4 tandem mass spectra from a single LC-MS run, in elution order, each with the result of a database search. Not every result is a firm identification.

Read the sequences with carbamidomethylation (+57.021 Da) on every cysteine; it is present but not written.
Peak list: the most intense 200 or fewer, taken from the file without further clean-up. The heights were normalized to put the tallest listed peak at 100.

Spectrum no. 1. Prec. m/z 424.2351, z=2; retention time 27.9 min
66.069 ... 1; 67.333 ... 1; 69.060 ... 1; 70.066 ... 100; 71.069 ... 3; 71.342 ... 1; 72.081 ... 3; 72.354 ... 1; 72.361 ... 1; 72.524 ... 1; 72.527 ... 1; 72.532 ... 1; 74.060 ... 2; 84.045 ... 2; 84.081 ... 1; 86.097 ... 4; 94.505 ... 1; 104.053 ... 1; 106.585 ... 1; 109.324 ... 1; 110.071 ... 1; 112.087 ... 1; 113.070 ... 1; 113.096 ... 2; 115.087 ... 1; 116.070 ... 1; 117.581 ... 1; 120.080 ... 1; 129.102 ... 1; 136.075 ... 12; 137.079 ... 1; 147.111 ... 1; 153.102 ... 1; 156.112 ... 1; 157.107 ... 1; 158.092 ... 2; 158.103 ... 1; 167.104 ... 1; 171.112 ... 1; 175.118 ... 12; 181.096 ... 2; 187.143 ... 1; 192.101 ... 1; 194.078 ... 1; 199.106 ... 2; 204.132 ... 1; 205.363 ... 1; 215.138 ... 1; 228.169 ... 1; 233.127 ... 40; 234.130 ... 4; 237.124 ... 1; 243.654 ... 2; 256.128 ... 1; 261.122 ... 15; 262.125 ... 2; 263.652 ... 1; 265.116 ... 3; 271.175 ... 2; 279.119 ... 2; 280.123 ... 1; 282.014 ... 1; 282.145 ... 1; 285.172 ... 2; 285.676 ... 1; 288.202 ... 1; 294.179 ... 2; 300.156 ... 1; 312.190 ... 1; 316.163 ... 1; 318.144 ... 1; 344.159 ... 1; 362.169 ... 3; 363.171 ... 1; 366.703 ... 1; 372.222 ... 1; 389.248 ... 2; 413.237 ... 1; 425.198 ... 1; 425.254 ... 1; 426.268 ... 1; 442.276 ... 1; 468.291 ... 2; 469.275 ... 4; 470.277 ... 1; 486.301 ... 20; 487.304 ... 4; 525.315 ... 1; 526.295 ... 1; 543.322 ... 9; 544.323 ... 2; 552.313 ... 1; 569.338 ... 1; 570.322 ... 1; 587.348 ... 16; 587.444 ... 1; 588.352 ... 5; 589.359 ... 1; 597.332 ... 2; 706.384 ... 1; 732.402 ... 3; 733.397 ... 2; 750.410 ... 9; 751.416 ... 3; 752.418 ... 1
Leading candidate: PYTPTLR
P(correct): 0.98
Molecular formula: C39H62N10O11 | Bond coverage: 6 of 6 | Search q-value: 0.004 | Protein match: Plastocyanin-like domain-containing protein (NITMOv2_3660, A0A0K2GHG0) | Organism: Nitrospira moscoviensis
Identified fragments: 70.066 imm(P); 233.127 a2; 486.301 y4; 587.348 y5; 261.122 b2; 175.118 y1; 136.075 imm(Y); 750.410 y6; 588.352 y5 isotope; 487.304 y4 isotope; 469.275 y4-NH3; 234.130 a2 isotope; 86.097 imm(L/I); 751.416 y6 isotope; 732.402 y6-H2O; 265.116 internal YT; 71.069 imm(P) isotope; 362.169 b3; 243.654 y4^2; 389.248 y3; 468.291 y4-H2O; 199.106 internal TP; 271.175 y2-NH3; 158.092 y1-NH3; 74.060 imm(T); 294.179 y5^2; 262.125 b2 isotope; 181.096 internal TP-H2O; 285.172 y5-H2O^2; 366.703 y6-H2O^2; 171.112 internal TP-CO; 372.222 y3-NH3; 112.087 imm(R-NH3); 288.202 y2; 569.338 y5-H2O; 470.277 y4-NH3 isotope; 752.418 y6 2nd isotope; 215.138 internal TL; 137.079 imm(Y) isotope; 187.143 internal TL-CO; 237.124 internal YT-CO; 344.159 b3-H2O; 300.156 internal TPT; 570.322 y5-NH3; 312.190 internal PTL; 282.145 internal TPT-H2O; 363.171 b3 isotope; 413.237 internal TPTL; 285.676 y5-H2O^2 isotope; 157.107 y1-H2O; 589.359 y5 2nd isotope

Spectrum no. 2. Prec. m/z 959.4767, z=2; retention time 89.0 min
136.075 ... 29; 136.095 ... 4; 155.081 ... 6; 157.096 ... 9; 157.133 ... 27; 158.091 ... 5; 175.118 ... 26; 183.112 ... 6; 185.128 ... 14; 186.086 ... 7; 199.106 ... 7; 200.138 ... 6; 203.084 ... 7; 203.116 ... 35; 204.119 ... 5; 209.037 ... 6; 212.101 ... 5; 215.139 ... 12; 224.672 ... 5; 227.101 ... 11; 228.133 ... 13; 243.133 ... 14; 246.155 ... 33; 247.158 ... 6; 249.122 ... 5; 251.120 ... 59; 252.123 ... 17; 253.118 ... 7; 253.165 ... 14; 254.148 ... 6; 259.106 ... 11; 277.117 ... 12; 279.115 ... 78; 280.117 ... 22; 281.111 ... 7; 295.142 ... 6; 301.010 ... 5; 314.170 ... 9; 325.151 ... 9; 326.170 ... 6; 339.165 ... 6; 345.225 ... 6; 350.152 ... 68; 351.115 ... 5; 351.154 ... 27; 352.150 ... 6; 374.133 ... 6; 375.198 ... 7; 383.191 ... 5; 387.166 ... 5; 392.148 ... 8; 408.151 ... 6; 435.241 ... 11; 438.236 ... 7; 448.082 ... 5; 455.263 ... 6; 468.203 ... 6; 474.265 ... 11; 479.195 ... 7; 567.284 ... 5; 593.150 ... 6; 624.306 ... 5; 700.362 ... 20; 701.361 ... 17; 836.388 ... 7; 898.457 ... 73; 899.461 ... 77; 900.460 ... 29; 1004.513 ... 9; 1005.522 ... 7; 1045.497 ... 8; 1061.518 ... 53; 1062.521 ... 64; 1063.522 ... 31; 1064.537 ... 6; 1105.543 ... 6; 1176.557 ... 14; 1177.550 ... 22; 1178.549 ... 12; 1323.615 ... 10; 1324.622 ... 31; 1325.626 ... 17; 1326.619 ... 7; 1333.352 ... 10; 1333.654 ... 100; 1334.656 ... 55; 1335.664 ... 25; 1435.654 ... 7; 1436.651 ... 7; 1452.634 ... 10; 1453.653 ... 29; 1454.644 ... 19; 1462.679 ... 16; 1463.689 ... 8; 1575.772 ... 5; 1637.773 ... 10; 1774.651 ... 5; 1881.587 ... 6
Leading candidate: GVANLEPMTSEIAMQLGR selected as M+1
P(correct): 0.90
Molecular formula: C80H137N23O27S2 | Bond coverage: 8 of 17 | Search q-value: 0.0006 | Protein match: Phosphoglucosamine mutase (glmM, A0A0K2GC66) | Organism: Nitrospira moscoviensis
Identified fragments: 1333.654 y12; 899.461 y8-H2O; 1334.656 y12 isotope; 900.460 y8-H2O isotope; 175.118 y1; 1335.664 y12 2nd isotope; 1462.679 y13; 228.133 b3; 1004.513 y9; 325.151 b4-NH3; 314.170 internal EIA; 157.096 b2; 1463.689 y13 isotope; 438.236 b5-NH3; 1005.522 y9 isotope; 200.138 a3; 455.263 b5; 345.225 y3; 1575.772 y14; 158.091 y1-NH3

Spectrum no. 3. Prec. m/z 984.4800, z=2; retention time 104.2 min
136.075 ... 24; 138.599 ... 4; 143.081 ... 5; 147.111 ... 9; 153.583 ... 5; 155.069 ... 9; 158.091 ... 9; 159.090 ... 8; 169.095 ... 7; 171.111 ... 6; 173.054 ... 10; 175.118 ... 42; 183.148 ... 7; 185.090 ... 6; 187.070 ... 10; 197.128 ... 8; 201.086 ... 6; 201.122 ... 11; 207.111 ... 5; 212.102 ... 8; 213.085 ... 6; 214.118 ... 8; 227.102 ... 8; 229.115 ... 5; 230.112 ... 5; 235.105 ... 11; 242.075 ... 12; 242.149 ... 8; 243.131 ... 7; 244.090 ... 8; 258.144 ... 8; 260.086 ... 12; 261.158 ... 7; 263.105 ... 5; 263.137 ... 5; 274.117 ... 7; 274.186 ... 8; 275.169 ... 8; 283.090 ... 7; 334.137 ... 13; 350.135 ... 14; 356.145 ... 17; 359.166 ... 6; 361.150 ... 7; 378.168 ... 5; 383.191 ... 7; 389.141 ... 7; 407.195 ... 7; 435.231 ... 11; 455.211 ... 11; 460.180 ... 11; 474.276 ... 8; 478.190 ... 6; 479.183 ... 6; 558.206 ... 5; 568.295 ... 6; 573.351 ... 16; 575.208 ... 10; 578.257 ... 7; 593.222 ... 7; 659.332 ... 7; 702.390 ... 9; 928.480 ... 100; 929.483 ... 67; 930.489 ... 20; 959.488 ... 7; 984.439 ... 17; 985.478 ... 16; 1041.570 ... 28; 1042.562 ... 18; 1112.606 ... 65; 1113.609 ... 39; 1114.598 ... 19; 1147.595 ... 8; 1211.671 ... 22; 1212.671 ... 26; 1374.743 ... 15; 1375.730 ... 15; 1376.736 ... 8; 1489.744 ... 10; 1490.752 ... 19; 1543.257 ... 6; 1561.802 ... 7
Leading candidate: DGSFADYVALPEEVLWR selected as M+1
P(correct): 0.99
Molecular formula: C91H131N21O28 | Bond coverage: 12 of 16 | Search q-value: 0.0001 | Protein match: Threonine 3-dehydrogenase, NAD(P)-binding (tdh, A0A0K2GJ09) | Organism: Nitrospira moscoviensis
Identified fragments: 928.480 y7; 929.483 y7 isotope; 1112.606 y9; 175.118 y1; 1113.609 y9 isotope; 1041.570 y8; 1212.671 y10 isotope; 136.075 imm(Y); 1211.671 y10; 930.489 y7 2nd isotope; 1490.752 y12 isotope; 356.145 internal PEE; 573.351 y4; 1374.743 y11; 350.135 internal ADY; 334.137 internal FAD; 260.086 b3; 242.075 b3-H2O; 455.211 internal PEEV; 460.180 b5-H2O; 235.105 internal SF; 201.122 internal EV-CO; 173.054 b2; 1489.744 y12; 575.208 b6-H2O; 187.070 internal AD; 158.091 y1-NH3; 702.390 y5; 227.102 internal PE; 159.090 imm(W); 474.276 y3; 593.222 b6; 389.141 b4-H2O; 478.190 b5; 171.111 internal VA; 568.295 internal PEEVL; 207.111 internal SF-CO; 229.115 internal EV; 263.137 internal YV

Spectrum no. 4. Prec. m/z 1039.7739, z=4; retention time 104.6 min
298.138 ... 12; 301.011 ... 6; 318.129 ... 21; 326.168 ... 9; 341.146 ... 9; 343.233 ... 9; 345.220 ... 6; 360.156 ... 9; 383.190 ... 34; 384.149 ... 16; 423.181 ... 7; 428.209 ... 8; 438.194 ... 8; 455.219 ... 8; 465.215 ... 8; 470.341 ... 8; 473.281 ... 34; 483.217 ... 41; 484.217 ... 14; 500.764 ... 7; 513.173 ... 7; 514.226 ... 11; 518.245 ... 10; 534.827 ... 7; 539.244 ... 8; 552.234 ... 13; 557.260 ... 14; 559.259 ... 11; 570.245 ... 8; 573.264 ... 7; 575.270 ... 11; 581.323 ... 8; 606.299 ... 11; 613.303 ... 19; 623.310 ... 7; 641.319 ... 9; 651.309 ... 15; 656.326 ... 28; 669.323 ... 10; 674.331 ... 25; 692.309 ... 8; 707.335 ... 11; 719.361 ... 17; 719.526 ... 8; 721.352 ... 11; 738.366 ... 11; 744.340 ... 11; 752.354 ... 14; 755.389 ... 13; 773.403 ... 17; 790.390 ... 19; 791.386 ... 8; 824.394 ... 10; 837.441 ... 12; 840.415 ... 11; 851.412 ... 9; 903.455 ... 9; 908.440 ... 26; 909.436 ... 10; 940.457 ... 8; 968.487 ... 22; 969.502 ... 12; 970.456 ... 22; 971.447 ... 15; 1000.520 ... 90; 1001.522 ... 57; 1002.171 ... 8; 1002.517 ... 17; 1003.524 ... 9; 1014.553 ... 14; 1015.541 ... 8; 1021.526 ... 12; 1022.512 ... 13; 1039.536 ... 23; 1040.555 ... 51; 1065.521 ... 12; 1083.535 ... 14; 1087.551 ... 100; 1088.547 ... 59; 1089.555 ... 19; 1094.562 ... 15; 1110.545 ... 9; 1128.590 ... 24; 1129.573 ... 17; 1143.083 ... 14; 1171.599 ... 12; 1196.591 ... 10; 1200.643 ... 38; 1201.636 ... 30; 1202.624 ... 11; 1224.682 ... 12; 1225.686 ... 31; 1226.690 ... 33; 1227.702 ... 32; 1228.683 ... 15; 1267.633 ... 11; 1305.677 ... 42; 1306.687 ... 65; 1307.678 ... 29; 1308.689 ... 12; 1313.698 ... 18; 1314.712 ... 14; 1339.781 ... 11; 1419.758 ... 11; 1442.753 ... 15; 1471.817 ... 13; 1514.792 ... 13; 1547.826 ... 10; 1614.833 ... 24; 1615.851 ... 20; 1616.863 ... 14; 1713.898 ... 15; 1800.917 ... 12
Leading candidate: TTDVTGVVQLNPGVEMVMPGDNVSVTAELISPIAMDQGLR selected as M+2
P(correct): 0.80
Runners-up: anything else (0.20)
Identified fragments: 1087.551 y10; 1000.520 y9; 1088.547 y10 isotope; 1001.522 y9 isotope; 483.217 internal PGDNV; 1200.643 y11; 473.281 y4; 383.190 internal PGVE; 1201.636 y11 isotope; 656.326 b7-H2O; 674.331 b7; 1128.590 b11; 1614.833 y15; 318.129 b3; 1089.555 y10 2nd isotope; 613.303 internal PGVEMV; 790.390 y7; 1313.698 y12; 773.403 b8; 719.361 y6; 1002.517 y9 2nd isotope; 384.149 internal PGDN; 1713.898 y16; 1442.753 y13; 1014.553 b10; 557.260 b6-H2O; 1314.712 y12 isotope; 484.217 internal PGDNV isotope; 755.389 b8-H2O; 1800.917 y17; 575.270 b6; 518.245 b5; 360.156 internal VEM; 1003.524 y9 3rd isotope; 903.455 y8; 791.386 y7 isotope; 500.764 y9^2; 345.220 y3

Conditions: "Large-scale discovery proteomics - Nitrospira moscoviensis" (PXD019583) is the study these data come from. Source species: Nitrospira moscoviensis. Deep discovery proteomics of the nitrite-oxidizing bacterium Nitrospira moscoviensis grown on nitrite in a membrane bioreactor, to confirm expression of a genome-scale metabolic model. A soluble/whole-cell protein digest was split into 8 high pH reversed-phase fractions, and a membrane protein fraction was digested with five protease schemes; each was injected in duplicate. Experimental condition: run type: fraction series; strain: M-1; genome: NZ_CP011801.1; material: cells; medium: NOB mineral salts medium with nitrite; setting: membrane bioreactor, steady state; extract: soluble protein fraction, high pH reversed-phase fractionated; fraction: high pH fraction 6. Proteolysis: trypsin. Spectrometer: Q Exactive.